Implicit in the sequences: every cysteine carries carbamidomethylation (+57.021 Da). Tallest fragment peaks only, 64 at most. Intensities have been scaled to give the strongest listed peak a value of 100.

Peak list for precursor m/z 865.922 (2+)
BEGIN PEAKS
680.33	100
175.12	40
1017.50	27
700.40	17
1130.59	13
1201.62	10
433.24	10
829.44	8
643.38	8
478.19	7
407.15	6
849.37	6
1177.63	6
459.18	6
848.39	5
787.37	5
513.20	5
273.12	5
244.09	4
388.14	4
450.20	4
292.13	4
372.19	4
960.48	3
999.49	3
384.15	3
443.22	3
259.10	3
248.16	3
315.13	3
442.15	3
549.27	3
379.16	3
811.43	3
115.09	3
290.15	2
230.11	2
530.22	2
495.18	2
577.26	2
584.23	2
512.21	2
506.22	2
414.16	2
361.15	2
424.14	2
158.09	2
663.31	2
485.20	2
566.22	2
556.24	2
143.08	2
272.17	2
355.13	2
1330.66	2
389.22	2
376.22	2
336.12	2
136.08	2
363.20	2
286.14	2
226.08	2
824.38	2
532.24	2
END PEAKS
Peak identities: 248.16 [y2 +TK] | 376.22 [y3 +Q] | 433.24 [y4 +G] | 643.38 [y6 +PL] | 700.40 [y7 +G] | 829.44 [y8 +E] | 960.48 [y9 +M] | 1017.50 [y10 +G] | 1130.59 [y11 +L] | 1201.62 [y12 +A] | 1330.66 [y13 +E] | 143.08 [b2 +AA] | 230.11 [b3 +S] | 530.22 [b6 +GNE] | 811.43 [y8-H2O] | 999.49 [y10-H2O] | 384.15 [b5-NH3] | 512.21 [b6-H2O] | 513.20 [b6-NH3] | 584.23 [b7-NH3] | 115.09 [a2] | 259.10 [int(SGN)] | 315.13 [int(NEA)] | 388.14 [int(SGNE)]
Putative IDs:
1. AASGNEALGMEGPLGQTK | 99%
Modified residues: none; Chemical formula: C71H119N21O27S; Share of listed intensity explained: 35%; Residues the ladder does not order: G4-N5, P13-L14, T17-K18

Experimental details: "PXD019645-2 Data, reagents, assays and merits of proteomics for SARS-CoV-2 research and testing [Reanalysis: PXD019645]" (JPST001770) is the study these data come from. Proteolysis was carried out with trypsin. Tandem mass spectra were obtained on Orbitrap Fusion Lumos.